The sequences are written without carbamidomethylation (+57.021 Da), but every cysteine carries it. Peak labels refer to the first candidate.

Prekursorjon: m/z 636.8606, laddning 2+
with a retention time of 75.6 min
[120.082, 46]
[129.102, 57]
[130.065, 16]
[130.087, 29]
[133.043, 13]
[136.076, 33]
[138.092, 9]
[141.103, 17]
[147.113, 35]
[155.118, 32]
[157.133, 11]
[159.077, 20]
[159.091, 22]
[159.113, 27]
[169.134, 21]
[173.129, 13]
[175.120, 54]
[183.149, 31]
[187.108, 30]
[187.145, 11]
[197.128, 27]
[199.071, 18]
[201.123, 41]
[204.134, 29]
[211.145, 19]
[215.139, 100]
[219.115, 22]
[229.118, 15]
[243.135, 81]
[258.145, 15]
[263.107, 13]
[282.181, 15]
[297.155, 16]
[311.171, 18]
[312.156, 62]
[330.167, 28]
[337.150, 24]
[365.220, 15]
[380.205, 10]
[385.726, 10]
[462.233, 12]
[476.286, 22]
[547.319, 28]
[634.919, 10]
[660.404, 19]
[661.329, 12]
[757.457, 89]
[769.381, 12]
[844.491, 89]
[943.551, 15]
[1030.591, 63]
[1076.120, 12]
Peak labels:
  175.120 y1+
  476.286 y4+
  547.319 y5+
  660.404 y6+
  757.457 y7+
  844.491 y8+
  943.551 y9+
  1030.591 y10+
  243.135 b2+
  330.167 b3+
  312.156 b3-H2O+
  215.139 a2+
  159.113 internal SV-CO
  173.129 internal LS-CO
  183.149 internal PL-CO
  187.108 internal SV
  201.123 internal LS
  211.145 internal PL
  282.181 internal PLA
Suggested sequence: LESVSPLATLSR
Conf.: 99%
Mods: none; Molecular formula: C55H97N15O19; Calculated mass: 1271.7085 Da; Precursor error: -1.5 ppm; Cleavages seen: 8 of 11; Protein: Exodeoxyribonuclease 7 large subunit (xseA, B4EY61); Protein's organism: Proteus mirabilis; Neutral mass: 1271.707 Da

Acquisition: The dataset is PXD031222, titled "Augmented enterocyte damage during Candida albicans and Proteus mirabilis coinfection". Organisms in this study: Candida albicans and Proteus mirabilis HI4320. Recorded for this sample: strain: HI4320; medium: KBM cell culture medium; treatment: none (unconditioned medium); time: 5 h. The proteins had been digested by trypsin. Mass spectrometer used: Q Exactive HF.